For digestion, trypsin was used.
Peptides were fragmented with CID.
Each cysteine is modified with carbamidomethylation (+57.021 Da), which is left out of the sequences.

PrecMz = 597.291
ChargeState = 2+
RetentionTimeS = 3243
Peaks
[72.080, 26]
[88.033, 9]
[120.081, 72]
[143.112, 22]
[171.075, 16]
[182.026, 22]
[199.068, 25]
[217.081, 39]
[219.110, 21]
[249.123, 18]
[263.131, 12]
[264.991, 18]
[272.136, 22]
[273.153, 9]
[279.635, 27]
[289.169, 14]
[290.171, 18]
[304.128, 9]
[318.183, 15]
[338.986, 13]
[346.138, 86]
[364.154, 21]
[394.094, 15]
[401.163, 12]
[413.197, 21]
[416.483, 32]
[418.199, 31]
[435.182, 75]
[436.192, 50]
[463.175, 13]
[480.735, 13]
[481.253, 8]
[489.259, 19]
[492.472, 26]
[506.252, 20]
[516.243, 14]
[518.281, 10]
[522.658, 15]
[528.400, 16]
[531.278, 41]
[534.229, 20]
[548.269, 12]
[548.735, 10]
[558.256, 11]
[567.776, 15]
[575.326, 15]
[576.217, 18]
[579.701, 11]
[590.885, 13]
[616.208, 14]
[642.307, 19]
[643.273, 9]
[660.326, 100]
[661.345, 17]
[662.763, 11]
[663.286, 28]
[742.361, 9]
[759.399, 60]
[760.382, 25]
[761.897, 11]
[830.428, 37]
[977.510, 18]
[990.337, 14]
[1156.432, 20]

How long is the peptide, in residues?
10 residues long.

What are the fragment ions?
y3 at 418.20 | y4 at 531.28 | y5 at 660.33 | y6 at 759.40 | y7 at 830.43 | y8 at 977.51 | y8++ at 489.26 | b2 at 217.08 | b3 at 364.15 | b4 at 435.18 | b6 at 663.29 | y2-NH3 at 272.14 | y5-H2O at 642.31 | y6-NH3 at 742.36 | y8-NH3++ at 480.74 | b2-H2O at 199.07 | b3-H2O at 346.14 | b5-H2O at 516.24 | internal FA at 219.11 | internal TF at 249.12 | Imm-V at 72.08 | Imm-F at 120.08

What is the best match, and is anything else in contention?
DTFAVELENR
Match confidence: 99%
Other candidates: -

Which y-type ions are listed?
y3, y4, y5, y6, y7 and y8.

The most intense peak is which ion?
The signal at m/z 660.326 corresponds to y5, namely the last 5 residues (ELENR), charge 1+.